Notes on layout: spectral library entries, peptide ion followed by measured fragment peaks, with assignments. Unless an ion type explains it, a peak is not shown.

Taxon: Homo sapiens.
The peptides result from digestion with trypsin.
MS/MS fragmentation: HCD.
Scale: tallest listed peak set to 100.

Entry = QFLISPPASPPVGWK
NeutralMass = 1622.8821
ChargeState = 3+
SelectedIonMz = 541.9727
Product m/z & Rel. Int. & ion \\
120.082 & 44 & immonium F \\
129.103 & 21 & y1-H2O \\
147.114 & 10 & y1 \\
157.098 & 21 & int. VG \\
185.093 & 17 & int. SP \\
201.125 & 22 & int. IS \\
248.141 & 7 & a2 \\
258.126 & 15 & b2-H2O \\
266.151 & 7 & int. PPA \\
276.136 & 21 & b2 \\
294.181 & 29 & int. PPV \\
342.199 & 23 & y6++ \\
353.182 & 19 & int. SPPA \\
371.210 & 17 & b3-H2O \\
372.195 & 7 & b3-NH3 \\
389.220 & 21 & b3 \\
390.218 & 32 & y3 \\
469.762 & 8 & y9++ \\
502.304 & 6 & b4 \\
509.285 & 28 & y10-H2O++ \\
571.327 & 48 & b5-H2O \\
586.338 & 54 & y5 \\
589.339 & 32 & b5 \\
683.392 & 100 & y6 \\
686.393 & 21 & b6 \\
752.418 & 8 & y7-H2O \\
770.424 & 45 & y7 \\
812.448 & 7 & precursor++ \\
841.459 & 32 & y8 \\
938.514 & 48 & y9 \\
$$$$
Confidence: firm

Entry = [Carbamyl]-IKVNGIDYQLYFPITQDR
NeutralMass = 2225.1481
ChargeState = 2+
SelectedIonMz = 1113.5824
Product m/z & Rel. Int. & ion \\
175.119 & 11 & y1 \\
268.166 & 10 & b2-NH3 \\
285.191 & 30 & b2 \\
384.263 & 11 & b3 \\
418.204 & 9 & y3 \\
729.389 & 100 & y6 \\
876.445 & 49 & y7 \\
1039.518 & 40 & y8 \\
1152.609 & 32 & y9 \\
1558.739 & 43 & y12 \\
1941.967 & 12 & y16 \\
$$$$
Confidence: firm